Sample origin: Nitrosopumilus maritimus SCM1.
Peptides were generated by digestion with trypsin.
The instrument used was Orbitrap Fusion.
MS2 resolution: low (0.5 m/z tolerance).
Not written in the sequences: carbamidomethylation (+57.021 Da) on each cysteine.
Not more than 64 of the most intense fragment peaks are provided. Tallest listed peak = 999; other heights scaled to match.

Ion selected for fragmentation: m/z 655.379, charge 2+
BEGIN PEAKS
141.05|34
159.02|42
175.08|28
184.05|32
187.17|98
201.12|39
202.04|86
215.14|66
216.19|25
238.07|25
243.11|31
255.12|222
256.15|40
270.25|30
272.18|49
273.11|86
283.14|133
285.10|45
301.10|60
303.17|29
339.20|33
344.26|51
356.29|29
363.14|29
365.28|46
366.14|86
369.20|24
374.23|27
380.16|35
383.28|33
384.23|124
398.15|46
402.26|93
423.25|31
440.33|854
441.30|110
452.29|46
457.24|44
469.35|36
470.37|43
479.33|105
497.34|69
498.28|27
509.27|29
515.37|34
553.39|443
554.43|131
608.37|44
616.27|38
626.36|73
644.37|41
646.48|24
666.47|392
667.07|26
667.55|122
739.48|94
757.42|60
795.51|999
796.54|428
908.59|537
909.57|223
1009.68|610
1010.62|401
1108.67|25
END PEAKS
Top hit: GGSVTIEIIPAPR [99%]
Chemical formula: C58H100N16O18 | Backbone bonds with an ion: 9 of 12 | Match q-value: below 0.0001 | Protein: Small ribosomal subunit protein uS5 (Nmar_0399, A9A596) | Protein positions: 175-187 | Taxon: Nitrosopumilus maritimus | Order taken from the database: G1-S3, P10-A11
Peak assignments: 175.08: y1, 272.18: y2, 440.33: y4, 553.39: y5, 666.47: y6, 795.51: y7, 908.59: y8, 1009.68: y9, 1108.67: y10, 202.04: b3, 301.10: b4, 402.26: b5, 515.37: b6, 644.37: b7, 757.42: b8, 255.12: y2-NH3, 423.25: y4-NH3, 184.05: b3-H2O, 283.14: b4-H2O, 384.23: b5-H2O, 497.34: b6-H2O, 626.36: b7-H2O, 739.48: b8-H2O, 273.11: a4, 374.23: a5, 646.48: prec-H2O^2, 441.30: y4 iso1, 498.28: b6-H2O iso1, 554.43: y5 iso1, 796.54: y7 iso1, 909.57: y8 iso1, 1010.62: y9 iso1